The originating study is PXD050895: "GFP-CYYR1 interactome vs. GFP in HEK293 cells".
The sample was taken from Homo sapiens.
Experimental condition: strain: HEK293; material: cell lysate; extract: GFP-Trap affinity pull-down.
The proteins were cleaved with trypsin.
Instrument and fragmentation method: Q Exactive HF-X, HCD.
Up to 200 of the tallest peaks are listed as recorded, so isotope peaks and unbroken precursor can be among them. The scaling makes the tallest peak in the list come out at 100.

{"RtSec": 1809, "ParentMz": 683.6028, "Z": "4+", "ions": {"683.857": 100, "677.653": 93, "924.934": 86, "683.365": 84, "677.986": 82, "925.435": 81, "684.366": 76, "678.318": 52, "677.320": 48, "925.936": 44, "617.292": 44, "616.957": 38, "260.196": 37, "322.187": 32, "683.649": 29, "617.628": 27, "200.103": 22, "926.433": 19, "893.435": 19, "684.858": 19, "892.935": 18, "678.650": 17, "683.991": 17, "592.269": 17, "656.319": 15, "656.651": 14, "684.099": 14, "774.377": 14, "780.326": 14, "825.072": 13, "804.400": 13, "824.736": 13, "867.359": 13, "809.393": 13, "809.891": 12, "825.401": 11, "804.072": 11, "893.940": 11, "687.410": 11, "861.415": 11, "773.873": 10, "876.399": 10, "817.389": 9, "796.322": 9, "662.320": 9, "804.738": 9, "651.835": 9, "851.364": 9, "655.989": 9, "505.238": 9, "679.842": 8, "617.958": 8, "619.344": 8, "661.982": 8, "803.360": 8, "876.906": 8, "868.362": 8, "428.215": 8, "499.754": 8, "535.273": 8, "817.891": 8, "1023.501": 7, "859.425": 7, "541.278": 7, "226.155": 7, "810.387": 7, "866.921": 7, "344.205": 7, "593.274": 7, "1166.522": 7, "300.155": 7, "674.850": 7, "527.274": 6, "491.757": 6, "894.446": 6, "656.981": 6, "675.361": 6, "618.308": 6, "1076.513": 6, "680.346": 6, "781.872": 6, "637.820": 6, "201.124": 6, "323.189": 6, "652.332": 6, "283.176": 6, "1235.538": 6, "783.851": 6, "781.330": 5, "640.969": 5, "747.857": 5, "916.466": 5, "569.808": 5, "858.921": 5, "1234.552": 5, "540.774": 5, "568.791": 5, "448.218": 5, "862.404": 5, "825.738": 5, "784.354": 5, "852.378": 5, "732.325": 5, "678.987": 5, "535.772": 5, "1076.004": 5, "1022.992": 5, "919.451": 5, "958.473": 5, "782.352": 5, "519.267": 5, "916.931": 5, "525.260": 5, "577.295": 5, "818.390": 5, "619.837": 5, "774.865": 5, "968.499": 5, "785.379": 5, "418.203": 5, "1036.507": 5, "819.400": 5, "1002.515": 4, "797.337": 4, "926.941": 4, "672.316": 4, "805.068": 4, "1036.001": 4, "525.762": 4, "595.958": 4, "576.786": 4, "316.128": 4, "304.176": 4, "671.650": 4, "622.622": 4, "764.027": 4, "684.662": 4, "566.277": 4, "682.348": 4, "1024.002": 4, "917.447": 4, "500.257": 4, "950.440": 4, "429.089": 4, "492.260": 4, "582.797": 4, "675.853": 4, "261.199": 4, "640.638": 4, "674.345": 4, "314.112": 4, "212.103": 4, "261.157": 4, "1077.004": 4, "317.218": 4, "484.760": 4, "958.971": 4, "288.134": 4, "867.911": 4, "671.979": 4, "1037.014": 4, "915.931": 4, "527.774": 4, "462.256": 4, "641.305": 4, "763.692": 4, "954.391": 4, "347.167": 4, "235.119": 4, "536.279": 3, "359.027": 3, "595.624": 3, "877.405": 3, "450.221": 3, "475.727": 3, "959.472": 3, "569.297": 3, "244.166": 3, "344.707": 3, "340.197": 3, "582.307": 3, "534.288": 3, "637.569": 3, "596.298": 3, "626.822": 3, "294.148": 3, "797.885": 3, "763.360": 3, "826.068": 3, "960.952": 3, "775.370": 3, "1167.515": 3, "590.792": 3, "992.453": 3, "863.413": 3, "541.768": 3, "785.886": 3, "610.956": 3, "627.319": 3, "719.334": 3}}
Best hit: LAHPNKPKDHVFLCEGEEPKSDLK [good, 90%]
PTMs: none | Calculated monoisotopic mass: 2730.3799 Da | Protein's organism: Homo sapiens | Observed mass: 2730.382 Da | Order not fixed by the main ion series: L1-A2, P4-K6, P7-H10, F12-L13, G16-E17, P19-K20, S21-D22, L23-K24
Labelled peaks: 260.20 = y2, 462.26 = y4, 687.41 = y6, 344.21 = y6(2+), 1002.52 = y9, 566.28 = y10(2+), 1234.55 = y11, 747.86 = y13(2+), 1036.00 = y18(2+), 804.07 = y21(3+), 637.57 = y22(4+), 322.19 = b3, 569.81 = b10(2+), 619.34 = b11(2+), 534.29 = b14(3+), 577.30 = b15(3+), 958.47 = b17(2+), 1022.99 = b18(2+), 824.74 = b22(3+), 304.18 = b3-H2O, 261.20 = y2 iso1, 323.19 = b3 iso1, 344.71 = y6(2+) iso1, 637.82 = y22(4+) iso1, 804.40 = y21(3+) iso1, 804.74 = y21(3+) iso2, 805.07 = y21(3+) iso3, 825.07 = b22(3+) iso1, 825.40 = b22(3+) iso2, 825.74 = b22(3+) iso3, 958.97 = b17(2+) iso1, 959.47 = b17(2+) iso2, 1023.50 = b18(2+) iso1, 1024.00 = b18(2+) iso2, 1036.51 = y18(2+) iso1, 1037.01 = y18(2+) iso2